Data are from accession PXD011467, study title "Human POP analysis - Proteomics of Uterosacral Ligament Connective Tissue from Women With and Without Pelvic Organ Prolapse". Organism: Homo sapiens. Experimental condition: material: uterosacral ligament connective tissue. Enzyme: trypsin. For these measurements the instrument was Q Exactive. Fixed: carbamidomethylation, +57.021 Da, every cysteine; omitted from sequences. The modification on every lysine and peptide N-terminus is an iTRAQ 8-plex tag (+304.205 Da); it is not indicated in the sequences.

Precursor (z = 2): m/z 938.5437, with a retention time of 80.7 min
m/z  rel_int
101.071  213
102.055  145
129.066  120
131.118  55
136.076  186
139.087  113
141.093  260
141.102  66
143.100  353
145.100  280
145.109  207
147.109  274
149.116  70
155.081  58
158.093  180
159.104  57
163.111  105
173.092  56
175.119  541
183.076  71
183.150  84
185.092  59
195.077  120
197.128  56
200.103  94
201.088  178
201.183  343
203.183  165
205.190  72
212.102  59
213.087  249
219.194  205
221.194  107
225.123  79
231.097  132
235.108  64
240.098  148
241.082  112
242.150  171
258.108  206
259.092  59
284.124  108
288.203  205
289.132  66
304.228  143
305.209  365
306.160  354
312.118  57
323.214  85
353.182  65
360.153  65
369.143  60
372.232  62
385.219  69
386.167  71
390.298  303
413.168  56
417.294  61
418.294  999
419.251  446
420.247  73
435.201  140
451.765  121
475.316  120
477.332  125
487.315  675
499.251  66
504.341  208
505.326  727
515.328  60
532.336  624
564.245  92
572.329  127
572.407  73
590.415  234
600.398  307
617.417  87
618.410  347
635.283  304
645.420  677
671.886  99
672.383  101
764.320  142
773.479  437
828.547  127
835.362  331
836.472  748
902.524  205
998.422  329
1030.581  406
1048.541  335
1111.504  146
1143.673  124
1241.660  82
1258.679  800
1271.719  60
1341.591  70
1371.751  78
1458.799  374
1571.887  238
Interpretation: ISLPLPN[Deamidated]FSSLNLR
Estimated confidence: confident
Also possible: n/a
Mods: deamidation on N7; Precursor error: -2.3 ppm; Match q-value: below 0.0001; Protein: Vimentin (VIM, P08670); Residues: 411-424; Protein's organism: Homo sapiens; Measured neutral mass: 1875.073 Da; Order not shown by the fragments: P4-L5, P6-N7, F8-S10, L11-N12
Peak annotations: 175.12 [y1+ +R], 288.20 [y2+ +L], 515.33 [y4+ +LN], 836.47 [y7+ +FSS], 1048.54 [y9+ +PN[Deamidated]], 1258.68 [y11+ +PL], 1371.75 [y12+ +L], 1458.80 [y13+ +S], 418.29 [b1+ +I], 505.33 [b2+ +S], 618.41 [b3+ +L], 828.55 [b5+ +PL], 158.09 [y1-NH3+], 385.22 [y3-NH3+], 1241.66 [y11-NH3+], 487.32 [b2-H2O+], 600.40 [b3-H2O+], 390.30 [a1+], 477.33 [a2+], 590.42 [a3+], 360.15 [internal-PN[Deamidated]F]